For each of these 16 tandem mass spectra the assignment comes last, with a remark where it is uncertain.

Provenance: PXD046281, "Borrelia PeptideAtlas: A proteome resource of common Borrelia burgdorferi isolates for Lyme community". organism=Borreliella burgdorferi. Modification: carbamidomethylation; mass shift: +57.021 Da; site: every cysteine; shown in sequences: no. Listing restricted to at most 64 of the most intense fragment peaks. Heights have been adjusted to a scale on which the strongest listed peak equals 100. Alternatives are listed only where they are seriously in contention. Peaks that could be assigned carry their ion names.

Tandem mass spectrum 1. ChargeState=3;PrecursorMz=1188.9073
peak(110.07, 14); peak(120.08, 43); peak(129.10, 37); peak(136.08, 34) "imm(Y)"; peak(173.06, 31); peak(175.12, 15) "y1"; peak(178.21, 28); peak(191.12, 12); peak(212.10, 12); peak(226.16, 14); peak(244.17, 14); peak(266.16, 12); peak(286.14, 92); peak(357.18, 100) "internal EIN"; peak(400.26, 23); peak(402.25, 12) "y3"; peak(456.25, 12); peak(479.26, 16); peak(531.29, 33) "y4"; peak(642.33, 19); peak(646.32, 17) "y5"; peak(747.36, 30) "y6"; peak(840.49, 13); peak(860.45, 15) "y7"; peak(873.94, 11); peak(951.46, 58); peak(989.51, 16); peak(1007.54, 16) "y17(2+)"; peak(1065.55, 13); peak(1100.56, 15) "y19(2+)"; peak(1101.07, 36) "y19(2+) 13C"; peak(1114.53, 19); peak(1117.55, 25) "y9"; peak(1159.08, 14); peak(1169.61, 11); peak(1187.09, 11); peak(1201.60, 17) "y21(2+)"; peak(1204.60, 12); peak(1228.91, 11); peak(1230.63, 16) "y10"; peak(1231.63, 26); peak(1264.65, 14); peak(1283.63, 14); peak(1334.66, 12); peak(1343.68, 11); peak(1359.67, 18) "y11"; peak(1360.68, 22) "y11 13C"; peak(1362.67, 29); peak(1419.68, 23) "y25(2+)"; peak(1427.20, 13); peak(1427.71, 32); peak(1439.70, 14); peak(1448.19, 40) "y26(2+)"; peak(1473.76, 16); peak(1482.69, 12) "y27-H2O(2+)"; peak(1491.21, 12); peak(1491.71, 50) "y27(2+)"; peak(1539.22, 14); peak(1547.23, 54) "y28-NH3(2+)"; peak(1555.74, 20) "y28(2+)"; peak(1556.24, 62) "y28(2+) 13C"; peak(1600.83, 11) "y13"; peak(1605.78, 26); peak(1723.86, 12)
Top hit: [+42.0106]-ELAVQSGN[+0.9840]GTYSDADRGSIQIEIEQLTDEINR (70%); [+42.0106]-ELAVQSGNGTYSDADRGSIQIEIEQ[+0.9840]LTDEINR (25%)

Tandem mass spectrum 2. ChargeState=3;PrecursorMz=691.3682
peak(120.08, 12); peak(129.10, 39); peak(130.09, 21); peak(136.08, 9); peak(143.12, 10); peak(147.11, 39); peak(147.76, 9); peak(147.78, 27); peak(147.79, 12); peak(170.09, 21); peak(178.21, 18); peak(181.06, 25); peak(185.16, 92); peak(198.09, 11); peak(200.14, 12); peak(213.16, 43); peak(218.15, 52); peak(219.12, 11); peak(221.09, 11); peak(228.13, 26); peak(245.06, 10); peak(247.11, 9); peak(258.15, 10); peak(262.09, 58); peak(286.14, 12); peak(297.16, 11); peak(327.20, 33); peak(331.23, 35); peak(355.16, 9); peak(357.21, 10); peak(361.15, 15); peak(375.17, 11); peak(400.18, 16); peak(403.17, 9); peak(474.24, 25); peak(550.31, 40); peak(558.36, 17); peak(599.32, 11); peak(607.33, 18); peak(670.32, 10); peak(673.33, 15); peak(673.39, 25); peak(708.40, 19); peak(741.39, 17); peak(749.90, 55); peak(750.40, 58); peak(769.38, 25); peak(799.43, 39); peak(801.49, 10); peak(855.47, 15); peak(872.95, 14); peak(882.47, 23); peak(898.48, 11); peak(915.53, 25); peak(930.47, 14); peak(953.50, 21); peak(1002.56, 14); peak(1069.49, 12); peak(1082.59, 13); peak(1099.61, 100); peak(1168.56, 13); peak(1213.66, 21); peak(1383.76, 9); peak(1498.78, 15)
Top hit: unidentified

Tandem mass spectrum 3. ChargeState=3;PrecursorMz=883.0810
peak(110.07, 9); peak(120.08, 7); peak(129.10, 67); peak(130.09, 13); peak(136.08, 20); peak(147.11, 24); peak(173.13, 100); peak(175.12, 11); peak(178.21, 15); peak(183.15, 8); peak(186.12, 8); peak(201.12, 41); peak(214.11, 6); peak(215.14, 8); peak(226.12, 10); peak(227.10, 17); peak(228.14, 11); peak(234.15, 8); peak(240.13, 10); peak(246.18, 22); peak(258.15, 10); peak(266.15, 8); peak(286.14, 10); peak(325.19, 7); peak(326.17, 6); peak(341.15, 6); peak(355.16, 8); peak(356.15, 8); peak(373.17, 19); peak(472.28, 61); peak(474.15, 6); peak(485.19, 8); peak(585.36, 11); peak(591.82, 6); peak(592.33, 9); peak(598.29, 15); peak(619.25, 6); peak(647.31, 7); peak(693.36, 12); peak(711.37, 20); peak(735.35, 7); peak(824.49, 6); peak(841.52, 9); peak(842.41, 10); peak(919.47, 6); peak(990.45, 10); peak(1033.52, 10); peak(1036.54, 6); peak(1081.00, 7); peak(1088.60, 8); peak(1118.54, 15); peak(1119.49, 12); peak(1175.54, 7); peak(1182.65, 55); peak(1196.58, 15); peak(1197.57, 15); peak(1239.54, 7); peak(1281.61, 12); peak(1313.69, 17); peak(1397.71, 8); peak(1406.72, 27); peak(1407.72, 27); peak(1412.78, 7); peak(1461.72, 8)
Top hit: not identified

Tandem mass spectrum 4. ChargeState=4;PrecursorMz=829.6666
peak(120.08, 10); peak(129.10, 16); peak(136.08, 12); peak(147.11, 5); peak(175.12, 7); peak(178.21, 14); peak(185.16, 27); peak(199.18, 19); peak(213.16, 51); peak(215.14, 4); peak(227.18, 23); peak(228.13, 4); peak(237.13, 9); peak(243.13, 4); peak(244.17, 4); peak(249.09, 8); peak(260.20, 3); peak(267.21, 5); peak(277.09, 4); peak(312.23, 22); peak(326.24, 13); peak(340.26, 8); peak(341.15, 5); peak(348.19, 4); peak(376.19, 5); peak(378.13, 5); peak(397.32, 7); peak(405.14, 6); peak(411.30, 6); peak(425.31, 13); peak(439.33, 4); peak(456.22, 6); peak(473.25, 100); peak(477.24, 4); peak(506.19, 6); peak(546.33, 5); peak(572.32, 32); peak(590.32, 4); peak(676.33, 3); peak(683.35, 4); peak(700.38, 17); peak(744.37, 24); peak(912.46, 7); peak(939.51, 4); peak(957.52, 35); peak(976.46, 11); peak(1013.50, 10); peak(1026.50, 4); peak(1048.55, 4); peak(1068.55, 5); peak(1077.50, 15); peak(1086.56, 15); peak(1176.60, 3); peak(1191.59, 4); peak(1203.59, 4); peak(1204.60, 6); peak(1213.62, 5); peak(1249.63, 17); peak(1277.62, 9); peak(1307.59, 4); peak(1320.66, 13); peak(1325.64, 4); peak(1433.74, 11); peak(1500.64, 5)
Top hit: no peptide assigned

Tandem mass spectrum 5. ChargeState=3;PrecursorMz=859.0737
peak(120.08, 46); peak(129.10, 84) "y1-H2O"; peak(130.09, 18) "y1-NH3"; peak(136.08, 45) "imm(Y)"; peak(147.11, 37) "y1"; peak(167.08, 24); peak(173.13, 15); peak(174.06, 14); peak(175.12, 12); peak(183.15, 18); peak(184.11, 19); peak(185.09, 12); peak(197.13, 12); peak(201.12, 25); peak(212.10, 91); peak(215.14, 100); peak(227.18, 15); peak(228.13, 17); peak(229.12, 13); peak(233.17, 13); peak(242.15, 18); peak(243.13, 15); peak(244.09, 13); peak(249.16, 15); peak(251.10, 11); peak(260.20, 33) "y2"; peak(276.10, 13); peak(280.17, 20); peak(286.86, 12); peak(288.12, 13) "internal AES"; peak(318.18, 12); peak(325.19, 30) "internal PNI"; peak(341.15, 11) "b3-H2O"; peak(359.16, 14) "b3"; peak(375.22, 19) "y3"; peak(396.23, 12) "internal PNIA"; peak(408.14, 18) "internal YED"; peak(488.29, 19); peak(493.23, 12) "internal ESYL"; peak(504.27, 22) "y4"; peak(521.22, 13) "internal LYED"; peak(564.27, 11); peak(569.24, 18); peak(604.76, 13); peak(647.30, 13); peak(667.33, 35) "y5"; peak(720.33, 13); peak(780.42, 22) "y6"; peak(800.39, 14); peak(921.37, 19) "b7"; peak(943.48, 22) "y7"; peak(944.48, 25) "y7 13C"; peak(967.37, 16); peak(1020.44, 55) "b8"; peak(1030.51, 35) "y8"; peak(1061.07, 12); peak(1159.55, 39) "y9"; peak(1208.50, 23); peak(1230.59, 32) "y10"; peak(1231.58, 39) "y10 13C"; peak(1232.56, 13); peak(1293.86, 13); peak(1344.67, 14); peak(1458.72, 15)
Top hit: N[+0.9840]DKW[+15.9949]TGW[+15.9949]VPNIAESYLYEDIK picked at isotope +1 (90%)
Elemental formula: C118H168N26O39

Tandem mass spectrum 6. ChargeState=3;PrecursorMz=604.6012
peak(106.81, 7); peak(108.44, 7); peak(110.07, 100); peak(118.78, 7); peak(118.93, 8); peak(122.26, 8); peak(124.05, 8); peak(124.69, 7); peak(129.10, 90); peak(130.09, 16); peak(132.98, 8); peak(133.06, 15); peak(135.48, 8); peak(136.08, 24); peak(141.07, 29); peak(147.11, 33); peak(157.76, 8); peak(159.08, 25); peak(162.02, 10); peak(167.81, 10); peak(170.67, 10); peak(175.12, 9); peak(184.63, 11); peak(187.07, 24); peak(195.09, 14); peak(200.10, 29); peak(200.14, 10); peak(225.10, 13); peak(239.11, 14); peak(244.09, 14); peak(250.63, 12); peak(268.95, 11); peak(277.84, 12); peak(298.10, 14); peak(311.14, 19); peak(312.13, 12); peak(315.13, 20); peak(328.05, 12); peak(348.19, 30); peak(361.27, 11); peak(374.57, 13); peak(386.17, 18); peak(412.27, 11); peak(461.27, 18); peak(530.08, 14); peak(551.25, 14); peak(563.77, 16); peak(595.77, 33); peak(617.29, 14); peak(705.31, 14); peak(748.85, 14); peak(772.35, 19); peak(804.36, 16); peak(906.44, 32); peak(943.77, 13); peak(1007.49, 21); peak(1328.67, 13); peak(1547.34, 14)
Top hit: none found

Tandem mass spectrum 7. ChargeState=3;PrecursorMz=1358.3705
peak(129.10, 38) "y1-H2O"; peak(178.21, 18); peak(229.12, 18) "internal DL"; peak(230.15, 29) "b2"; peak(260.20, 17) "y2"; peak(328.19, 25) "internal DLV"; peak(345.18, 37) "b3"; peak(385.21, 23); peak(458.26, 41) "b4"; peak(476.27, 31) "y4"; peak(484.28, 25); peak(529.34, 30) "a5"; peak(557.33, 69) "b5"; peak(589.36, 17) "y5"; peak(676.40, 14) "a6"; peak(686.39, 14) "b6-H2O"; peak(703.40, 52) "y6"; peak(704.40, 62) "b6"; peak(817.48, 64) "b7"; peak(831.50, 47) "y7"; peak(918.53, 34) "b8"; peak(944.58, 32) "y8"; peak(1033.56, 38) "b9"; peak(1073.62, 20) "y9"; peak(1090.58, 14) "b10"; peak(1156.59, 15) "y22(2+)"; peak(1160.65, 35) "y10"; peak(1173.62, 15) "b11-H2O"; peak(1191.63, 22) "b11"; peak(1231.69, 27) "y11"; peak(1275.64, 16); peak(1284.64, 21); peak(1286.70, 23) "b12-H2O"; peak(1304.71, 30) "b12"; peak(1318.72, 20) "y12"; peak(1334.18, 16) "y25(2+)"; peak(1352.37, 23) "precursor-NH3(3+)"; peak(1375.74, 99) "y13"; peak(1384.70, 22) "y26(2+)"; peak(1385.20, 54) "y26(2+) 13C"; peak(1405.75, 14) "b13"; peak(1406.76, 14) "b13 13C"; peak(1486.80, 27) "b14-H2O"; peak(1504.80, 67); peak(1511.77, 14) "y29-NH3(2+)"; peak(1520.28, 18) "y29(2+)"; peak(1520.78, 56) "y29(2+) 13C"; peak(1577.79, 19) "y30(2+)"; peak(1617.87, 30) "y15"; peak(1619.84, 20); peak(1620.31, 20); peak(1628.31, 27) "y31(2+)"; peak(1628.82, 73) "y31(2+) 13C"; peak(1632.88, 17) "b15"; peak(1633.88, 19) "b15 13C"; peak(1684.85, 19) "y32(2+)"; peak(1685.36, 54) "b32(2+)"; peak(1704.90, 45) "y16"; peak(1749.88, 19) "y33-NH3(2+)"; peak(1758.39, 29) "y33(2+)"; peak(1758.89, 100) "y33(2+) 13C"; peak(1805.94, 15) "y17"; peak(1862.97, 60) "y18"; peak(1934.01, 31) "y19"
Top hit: TKDLVFLTDGTITVQQYNTAGTSLEGSASEIKNLSELK picked at isotope +1 (90%)
Elemental formula: C177H291N45O64

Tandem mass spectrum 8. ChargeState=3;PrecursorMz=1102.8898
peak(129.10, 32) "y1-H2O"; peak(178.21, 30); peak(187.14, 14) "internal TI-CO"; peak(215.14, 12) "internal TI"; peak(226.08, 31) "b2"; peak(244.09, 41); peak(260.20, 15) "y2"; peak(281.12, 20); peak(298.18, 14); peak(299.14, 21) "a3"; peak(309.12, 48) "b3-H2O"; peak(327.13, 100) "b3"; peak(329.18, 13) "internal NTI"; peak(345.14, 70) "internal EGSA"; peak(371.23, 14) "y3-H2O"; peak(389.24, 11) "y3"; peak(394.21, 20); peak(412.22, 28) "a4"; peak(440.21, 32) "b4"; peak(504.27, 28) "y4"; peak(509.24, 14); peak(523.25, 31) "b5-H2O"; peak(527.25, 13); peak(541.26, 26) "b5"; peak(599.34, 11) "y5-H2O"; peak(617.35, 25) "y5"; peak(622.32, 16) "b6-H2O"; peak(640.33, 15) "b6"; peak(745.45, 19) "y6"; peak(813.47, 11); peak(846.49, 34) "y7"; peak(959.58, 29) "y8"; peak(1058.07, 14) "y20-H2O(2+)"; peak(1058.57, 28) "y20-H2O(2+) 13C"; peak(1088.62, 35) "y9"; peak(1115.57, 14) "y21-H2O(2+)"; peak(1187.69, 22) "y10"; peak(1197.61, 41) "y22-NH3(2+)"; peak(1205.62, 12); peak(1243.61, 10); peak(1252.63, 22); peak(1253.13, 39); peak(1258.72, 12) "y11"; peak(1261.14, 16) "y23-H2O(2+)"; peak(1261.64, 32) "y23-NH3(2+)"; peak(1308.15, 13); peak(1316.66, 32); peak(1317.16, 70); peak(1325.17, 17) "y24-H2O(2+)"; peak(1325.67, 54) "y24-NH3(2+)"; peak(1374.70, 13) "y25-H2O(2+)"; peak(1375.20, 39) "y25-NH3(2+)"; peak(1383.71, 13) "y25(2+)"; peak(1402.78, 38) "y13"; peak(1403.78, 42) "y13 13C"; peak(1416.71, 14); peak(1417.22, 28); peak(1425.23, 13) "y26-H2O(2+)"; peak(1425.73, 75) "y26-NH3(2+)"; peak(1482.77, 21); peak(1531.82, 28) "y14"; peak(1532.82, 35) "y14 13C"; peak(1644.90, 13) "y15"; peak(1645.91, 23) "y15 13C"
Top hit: [-18.0106]-ENTITVQQYDSN[+0.9840]GTKLEGSAVEITKLDEIK (50%); [-18.0106]-ENTITVQQ[+0.9840]YDSNGTKLEGSAVEITKLDEIK (20%); [-18.0106]-ENTITVQ[+0.9840]QYDSNGTKLEGSAVEITKLDEIK (15%); anything else (15%)

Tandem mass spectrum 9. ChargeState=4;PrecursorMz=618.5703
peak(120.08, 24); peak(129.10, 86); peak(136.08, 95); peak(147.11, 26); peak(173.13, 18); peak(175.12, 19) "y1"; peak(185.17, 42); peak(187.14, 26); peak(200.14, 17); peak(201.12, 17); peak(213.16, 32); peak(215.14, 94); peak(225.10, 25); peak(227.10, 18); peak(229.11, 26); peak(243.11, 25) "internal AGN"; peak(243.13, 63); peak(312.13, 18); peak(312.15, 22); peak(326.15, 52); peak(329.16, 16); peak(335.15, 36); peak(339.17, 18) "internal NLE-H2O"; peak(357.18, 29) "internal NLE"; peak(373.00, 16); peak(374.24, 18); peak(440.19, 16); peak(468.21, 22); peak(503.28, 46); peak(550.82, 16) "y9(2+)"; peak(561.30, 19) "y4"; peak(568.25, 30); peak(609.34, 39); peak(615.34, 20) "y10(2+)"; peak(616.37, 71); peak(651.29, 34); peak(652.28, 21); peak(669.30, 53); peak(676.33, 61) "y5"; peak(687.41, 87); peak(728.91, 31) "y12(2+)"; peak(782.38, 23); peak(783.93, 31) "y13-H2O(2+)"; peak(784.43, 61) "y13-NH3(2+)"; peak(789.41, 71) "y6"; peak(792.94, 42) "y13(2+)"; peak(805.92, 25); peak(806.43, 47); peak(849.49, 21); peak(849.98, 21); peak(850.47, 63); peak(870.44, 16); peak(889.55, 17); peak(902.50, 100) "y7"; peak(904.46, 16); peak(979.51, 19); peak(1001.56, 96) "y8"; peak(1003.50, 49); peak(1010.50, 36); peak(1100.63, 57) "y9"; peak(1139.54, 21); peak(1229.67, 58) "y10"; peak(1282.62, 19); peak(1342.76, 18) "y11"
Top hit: [+42.0106]-MAGNQQTIQNLEVVLIDEEKR picked at isotope +1 (80%); [+42.0106]-MAGN[+0.9840]QQTIQNLEVVLIDEEKR (5%); anything else (15%)

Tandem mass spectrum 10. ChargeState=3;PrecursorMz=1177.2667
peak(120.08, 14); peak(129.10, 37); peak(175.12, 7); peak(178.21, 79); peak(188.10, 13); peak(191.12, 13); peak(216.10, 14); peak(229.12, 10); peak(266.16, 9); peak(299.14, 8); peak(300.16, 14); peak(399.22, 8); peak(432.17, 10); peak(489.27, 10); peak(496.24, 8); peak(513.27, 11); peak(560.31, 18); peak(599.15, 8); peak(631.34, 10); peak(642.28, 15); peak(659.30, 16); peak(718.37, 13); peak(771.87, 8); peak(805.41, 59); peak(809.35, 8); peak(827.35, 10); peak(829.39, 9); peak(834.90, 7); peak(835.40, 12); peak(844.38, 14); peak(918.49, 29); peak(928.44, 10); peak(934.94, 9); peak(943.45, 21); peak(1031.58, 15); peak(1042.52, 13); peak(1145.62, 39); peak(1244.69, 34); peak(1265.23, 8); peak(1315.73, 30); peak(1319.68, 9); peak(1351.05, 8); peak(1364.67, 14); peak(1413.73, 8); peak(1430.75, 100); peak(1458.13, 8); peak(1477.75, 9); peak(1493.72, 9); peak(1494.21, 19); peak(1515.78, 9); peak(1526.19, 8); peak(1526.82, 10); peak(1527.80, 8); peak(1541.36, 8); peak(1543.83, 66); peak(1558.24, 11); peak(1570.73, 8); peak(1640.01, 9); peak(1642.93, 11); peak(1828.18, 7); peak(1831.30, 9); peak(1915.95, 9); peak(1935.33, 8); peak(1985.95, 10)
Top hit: no peptide assigned

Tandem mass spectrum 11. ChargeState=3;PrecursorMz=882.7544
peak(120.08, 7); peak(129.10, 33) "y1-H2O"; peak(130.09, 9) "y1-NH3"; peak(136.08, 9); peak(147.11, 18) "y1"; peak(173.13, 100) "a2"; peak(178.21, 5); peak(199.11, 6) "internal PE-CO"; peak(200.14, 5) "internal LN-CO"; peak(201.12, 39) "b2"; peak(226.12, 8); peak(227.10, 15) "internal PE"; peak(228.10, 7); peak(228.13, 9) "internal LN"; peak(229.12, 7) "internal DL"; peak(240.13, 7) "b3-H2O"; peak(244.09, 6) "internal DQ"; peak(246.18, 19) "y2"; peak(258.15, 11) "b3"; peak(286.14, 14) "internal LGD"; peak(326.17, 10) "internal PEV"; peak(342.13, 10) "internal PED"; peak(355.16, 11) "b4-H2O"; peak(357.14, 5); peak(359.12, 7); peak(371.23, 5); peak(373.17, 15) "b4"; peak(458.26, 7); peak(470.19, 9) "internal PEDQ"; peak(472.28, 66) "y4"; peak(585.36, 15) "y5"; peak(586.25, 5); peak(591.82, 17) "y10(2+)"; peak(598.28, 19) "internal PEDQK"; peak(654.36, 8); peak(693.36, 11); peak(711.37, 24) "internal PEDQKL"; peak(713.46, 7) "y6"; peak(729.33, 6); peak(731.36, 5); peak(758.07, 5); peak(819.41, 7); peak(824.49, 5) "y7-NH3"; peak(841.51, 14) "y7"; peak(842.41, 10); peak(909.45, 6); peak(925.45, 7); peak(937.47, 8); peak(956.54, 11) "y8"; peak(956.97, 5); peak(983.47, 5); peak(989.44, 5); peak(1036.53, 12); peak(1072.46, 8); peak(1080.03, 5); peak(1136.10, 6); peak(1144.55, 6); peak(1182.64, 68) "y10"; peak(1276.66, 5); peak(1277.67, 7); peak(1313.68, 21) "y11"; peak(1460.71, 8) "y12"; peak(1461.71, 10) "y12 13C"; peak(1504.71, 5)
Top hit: SLGDLNN[+0.9840]DKN[+0.9840]LM[+15.9949]MPEDQKLPEVK (30%); SLGDLN[+0.9840]NDKN[+0.9840]LM[+15.9949]MPEDQKLPEVK (25%); SLGDLN[+0.9840]N[+0.9840]DKNLM[+15.9949]MPEDQKLPEVK (20%); SLGDLNNDKN[+0.9840]LM[+15.9949]MPEDQKLPEVK picked at isotope +1 (5%); anything else (20%)

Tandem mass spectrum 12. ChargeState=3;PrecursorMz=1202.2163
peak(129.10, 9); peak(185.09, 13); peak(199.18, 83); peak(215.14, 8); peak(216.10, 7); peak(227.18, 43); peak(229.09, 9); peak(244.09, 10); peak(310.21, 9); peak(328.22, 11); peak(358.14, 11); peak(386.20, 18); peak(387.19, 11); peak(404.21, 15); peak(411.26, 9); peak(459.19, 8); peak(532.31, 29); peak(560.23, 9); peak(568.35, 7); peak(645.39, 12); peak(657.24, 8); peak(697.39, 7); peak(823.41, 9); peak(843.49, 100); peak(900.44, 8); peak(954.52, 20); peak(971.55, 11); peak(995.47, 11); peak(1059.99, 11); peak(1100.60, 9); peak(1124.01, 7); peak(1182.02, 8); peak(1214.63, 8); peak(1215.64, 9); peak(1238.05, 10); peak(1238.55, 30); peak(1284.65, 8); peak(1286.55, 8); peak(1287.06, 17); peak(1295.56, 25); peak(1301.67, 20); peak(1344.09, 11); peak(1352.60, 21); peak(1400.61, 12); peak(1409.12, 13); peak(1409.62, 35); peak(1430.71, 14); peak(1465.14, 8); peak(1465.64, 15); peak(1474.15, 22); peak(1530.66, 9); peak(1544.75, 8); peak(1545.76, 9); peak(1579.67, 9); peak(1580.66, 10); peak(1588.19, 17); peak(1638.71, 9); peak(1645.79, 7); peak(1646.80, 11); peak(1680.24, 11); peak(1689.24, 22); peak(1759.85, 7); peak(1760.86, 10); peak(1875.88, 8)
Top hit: no reliable match

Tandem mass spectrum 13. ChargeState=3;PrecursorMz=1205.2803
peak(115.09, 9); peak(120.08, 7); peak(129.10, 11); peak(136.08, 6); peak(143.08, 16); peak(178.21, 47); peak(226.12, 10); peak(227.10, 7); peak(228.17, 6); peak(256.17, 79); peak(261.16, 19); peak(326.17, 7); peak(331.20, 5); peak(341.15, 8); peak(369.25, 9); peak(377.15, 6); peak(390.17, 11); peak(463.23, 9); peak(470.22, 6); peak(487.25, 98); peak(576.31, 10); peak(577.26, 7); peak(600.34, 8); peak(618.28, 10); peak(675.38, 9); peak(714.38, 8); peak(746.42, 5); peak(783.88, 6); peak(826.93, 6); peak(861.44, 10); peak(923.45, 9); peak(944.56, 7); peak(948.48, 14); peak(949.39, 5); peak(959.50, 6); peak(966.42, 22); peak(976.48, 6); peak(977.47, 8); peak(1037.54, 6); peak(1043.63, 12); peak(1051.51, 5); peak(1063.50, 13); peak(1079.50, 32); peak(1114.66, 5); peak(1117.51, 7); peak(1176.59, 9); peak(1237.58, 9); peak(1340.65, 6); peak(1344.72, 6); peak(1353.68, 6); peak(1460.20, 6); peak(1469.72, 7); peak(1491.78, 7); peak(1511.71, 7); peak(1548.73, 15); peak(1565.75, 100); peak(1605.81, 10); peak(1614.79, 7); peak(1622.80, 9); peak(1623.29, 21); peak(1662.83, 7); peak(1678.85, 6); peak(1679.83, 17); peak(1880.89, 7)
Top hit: unknown

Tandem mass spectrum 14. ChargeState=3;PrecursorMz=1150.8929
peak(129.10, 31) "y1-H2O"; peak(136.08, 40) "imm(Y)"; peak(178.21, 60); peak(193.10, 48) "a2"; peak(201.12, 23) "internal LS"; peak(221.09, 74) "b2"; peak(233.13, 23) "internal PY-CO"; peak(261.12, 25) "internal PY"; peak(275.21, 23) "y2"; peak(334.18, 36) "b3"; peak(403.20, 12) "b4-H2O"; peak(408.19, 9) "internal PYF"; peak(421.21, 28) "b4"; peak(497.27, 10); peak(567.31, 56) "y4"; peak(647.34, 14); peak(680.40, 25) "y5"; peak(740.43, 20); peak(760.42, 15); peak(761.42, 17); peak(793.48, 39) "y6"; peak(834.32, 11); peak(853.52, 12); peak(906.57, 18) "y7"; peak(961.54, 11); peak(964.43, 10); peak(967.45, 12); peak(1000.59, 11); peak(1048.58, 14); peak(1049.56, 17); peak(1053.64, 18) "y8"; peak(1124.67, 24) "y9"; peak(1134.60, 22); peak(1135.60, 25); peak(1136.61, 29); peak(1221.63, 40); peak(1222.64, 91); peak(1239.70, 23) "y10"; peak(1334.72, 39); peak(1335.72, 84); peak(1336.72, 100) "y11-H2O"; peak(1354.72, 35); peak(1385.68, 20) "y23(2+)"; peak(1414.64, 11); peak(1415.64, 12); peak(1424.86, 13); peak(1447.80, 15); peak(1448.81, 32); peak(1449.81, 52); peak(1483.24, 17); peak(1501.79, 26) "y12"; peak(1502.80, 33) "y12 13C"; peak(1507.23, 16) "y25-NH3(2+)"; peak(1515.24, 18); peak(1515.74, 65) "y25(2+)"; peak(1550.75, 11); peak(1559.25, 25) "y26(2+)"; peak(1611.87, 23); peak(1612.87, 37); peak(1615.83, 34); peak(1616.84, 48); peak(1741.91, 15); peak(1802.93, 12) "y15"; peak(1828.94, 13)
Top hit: GYLSPYFSTNKENM[+15.9949]SVN[+0.9840]FDDAFILIYEKK (65%); GYLSPYFSTNKEN[+0.9840]M[+15.9949]SVNFDDAFILIYEKK (15%); GYLSPYFSTN[+0.9840]KENM[+15.9949]SVNFDDAFILIYEKK (15%); GYLSPYFSTNKENM[+15.9949]SVNFDDAFILIYEKK picked at isotope +1 (5%)

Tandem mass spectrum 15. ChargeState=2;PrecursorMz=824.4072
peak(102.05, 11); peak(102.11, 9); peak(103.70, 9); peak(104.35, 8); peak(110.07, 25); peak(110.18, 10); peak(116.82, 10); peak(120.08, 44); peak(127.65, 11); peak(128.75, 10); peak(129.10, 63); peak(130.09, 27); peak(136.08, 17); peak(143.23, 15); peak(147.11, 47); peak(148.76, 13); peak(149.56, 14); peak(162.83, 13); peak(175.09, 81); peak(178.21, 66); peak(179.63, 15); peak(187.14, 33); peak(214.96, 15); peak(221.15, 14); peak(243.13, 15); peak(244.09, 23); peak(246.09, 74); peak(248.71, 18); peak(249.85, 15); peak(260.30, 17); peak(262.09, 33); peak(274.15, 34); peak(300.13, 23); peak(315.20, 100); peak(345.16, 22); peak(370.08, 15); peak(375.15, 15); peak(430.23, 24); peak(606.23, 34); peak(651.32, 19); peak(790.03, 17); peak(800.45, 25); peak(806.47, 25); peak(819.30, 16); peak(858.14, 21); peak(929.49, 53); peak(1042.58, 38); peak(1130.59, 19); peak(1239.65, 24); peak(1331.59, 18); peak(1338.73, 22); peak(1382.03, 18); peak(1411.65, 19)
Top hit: none found

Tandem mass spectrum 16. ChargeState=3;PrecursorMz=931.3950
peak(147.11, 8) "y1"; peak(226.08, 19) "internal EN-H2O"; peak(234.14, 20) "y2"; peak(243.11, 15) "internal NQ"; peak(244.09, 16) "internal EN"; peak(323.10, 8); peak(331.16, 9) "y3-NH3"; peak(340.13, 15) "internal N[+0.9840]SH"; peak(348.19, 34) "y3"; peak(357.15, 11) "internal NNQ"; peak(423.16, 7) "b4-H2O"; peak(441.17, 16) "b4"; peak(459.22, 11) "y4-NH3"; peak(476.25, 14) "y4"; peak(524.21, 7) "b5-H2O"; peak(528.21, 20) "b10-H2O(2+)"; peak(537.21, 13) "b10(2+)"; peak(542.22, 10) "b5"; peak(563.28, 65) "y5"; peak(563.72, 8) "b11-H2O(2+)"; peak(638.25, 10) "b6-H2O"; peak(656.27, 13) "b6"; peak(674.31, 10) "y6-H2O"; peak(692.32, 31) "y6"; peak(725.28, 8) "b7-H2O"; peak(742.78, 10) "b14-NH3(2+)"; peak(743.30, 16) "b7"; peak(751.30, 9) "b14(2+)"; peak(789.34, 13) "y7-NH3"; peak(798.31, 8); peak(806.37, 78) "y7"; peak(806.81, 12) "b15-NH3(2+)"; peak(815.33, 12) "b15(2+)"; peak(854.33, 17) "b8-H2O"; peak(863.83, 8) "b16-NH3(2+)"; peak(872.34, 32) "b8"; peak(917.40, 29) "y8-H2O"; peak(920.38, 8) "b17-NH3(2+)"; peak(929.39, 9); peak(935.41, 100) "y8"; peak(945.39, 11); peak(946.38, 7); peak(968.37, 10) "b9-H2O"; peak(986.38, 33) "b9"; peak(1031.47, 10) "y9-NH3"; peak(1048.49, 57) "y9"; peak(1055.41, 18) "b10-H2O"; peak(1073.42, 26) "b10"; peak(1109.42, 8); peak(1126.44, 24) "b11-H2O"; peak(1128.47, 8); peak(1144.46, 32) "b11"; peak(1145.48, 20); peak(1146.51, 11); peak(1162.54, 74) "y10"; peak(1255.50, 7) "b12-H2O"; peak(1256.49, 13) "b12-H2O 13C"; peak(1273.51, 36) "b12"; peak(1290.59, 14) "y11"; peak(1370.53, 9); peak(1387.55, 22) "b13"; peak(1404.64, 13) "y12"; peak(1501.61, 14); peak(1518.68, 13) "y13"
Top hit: TN[+0.9840]SHTNSENSAENNQNLENESQNSK picked at isotope +1 (99%)
Elemental formula: C106H167N37O52